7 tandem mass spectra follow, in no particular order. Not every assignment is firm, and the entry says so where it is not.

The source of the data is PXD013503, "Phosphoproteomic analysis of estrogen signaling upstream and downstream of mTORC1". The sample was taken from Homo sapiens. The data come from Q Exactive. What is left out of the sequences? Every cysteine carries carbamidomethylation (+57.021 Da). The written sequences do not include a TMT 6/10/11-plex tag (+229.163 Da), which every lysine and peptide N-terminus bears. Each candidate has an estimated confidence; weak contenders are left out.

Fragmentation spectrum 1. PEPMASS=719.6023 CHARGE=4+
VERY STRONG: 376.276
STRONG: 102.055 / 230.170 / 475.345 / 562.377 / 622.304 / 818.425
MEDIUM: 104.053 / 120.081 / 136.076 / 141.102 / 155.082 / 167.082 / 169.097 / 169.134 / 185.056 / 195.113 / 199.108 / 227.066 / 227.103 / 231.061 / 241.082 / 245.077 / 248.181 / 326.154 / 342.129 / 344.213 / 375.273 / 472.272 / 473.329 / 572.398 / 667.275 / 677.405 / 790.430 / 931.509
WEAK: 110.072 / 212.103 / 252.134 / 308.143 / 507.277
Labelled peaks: none
Proposed peptide: unknown
Precursor neutral mass: 2874.380 Da

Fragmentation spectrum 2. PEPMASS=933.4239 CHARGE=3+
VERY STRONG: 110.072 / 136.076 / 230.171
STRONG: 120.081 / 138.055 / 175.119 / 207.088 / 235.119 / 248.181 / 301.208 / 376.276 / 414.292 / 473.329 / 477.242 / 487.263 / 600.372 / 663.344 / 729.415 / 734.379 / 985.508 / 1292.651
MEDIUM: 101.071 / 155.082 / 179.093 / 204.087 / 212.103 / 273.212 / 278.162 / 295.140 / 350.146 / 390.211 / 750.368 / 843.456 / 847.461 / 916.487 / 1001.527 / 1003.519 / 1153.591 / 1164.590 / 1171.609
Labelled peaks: none
Proposed peptide: not identified
Precursor neutral mass: 2797.250 Da

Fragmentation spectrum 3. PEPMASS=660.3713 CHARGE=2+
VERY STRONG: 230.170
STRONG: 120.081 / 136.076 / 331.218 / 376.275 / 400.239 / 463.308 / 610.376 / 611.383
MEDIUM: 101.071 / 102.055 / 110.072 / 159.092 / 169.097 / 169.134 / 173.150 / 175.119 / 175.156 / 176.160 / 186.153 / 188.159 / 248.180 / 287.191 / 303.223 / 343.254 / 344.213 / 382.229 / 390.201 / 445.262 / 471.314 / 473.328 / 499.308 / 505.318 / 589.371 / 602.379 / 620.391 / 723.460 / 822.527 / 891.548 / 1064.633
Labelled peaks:
- 120.081: imm(F)
- 230.170: whole tag
- 303.223: a1
- 331.218: b1
- 376.275: y1
- 400.239: b2-H3PO4
- 463.308: y2
- 499.308: b3-H3PO4
- 610.376: y3
- 611.383: precursor-H3PO4++
- 723.460: y4
- 822.527: y5
- 891.548: y6-H3PO4
Proposed peptide: TS[Phospho]VLFSK
P(correct): 99%
Calculated monoisotopic mass: 1318.7303 Da
Share of listed intensity explained: 57%
Protein: Peregrin (BRPF1, P55201)
Protein's organism: Homo sapiens
Precursor neutral mass: 1318.728 Da

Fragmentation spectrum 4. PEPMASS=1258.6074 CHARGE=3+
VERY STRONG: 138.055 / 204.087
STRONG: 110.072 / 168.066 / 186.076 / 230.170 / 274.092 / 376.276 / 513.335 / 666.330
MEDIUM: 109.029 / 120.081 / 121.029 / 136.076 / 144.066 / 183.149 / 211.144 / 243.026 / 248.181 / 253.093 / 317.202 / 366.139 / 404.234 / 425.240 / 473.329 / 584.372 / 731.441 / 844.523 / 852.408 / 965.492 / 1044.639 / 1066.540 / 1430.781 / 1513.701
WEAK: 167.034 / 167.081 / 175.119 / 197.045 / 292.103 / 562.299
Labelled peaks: none
Proposed peptide: no peptide assigned
Precursor neutral mass: 3772.800 Da

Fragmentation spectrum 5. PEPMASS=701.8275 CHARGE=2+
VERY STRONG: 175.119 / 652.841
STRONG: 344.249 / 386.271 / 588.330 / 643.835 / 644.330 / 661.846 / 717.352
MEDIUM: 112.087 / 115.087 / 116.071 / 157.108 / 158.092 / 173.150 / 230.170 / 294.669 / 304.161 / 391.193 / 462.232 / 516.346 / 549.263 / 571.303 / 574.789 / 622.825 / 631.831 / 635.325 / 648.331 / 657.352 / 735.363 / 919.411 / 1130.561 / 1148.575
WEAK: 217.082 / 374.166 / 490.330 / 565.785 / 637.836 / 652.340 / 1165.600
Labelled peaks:
- 112.087: imm(R-NH3)
- 157.108: y1-H2O
- 158.092: y1-NH3
- 175.119: y1
- 217.082: int. SE
- 230.170: whole tag
- 304.161: y2
- 374.166: y3-NH3
- 386.271: b1
- 391.193: y3
- 462.232: y4
- 549.263: y5
- 565.785: b9-H3PO4++
- 571.303: b3-NH3
- 588.330: b3
- 648.331: y6
- 652.841: precursor-H3PO4++
- 657.352: b4-H3PO4
- 717.352: y7-H3PO4
- 919.411: y9-H3PO4
- 1130.561: b9-H3PO4
Proposed peptide: RSDS[Phospho]VSASER
P(correct): 98%
Calculated monoisotopic mass: 1401.6452 Da
Share of listed intensity explained: 66%
Protein: 17S U2 SnRNP complex component HTATSF1 (HTATSF1, O43719)
Protein's organism: Homo sapiens
Precursor neutral mass: 1401.640 Da

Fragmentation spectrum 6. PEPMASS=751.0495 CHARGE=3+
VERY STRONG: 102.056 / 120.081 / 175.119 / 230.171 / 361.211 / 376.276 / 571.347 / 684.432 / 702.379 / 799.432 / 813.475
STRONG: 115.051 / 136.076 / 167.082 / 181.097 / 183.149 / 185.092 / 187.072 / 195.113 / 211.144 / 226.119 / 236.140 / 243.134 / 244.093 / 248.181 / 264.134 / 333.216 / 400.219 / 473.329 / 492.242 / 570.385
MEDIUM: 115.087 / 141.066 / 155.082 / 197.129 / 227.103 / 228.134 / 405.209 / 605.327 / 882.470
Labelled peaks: none
Proposed peptide: not identified
Precursor neutral mass: 2250.127 Da

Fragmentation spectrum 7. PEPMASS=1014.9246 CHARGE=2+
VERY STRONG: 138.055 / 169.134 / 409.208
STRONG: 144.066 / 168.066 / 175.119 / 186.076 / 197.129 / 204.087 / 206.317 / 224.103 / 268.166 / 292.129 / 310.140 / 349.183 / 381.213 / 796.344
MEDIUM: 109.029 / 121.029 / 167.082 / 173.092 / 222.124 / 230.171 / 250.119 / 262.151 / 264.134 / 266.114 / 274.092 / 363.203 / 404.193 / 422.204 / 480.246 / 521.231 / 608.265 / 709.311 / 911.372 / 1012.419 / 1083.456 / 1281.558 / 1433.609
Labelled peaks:
- 175.119: y1
- 230.171: whole tag
- 262.151: y2
- 349.183: y3
- 521.231: y5
- 608.265: y6
- 709.311: y7
- 796.344: y8
- 911.372: y9
- 1012.419: y10
- 1083.456: y11
- 1281.558: y13
Proposed peptide: VAT[Phospho]S[Phospho]PTATDSTSGDSSR
P(correct): 95%
Calculated monoisotopic mass: 2027.8289 Da
Share of listed intensity explained: 23%
Protein: UV excision repair protein RAD23 homolog B (RAD23B, P54727)
Protein's organism: Homo sapiens
Precursor neutral mass: 2027.835 Da